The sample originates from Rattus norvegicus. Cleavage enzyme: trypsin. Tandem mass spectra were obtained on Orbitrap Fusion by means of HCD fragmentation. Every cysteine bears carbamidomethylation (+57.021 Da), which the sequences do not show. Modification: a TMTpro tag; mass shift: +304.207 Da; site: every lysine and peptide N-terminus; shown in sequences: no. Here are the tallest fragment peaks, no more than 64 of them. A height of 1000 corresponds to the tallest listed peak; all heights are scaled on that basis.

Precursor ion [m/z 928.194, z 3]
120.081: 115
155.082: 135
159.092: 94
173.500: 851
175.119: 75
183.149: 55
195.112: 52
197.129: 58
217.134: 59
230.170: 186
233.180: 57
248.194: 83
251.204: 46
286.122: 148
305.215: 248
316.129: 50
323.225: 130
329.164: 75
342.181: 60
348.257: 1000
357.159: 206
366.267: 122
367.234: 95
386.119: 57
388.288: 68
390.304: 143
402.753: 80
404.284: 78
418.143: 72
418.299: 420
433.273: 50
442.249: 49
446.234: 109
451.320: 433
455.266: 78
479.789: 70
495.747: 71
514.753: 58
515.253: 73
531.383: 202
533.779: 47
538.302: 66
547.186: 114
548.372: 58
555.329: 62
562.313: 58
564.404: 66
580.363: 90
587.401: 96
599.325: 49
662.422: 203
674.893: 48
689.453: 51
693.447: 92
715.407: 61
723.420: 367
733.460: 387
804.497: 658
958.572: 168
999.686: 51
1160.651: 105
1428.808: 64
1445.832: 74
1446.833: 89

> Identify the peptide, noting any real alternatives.
- ILMAAPGMAIPPFIM[Oxidation]NTLEK (confidence 95%)

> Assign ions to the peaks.
120.081 imm. F, 286.122 internal-PGM, 305.215 whole tag, 342.181 internal-PPF, 357.159 internal-APGM, 390.304 a1, 418.299 b1, 451.320 y1, 455.266 internal-IPPF, 531.383 b2, 580.363 y2, 662.422 b3, 693.447 y3, 733.460 b4, 804.497 b5, 958.572 b7, 1160.651 b9, 1445.832 y10-64, 1446.833 y10-64 isotope

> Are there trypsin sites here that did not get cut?
No, none.

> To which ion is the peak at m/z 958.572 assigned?
The annotation at m/z 958.572 is b7, which stands for the first 7 residues (ILMAAPG), charge 1+.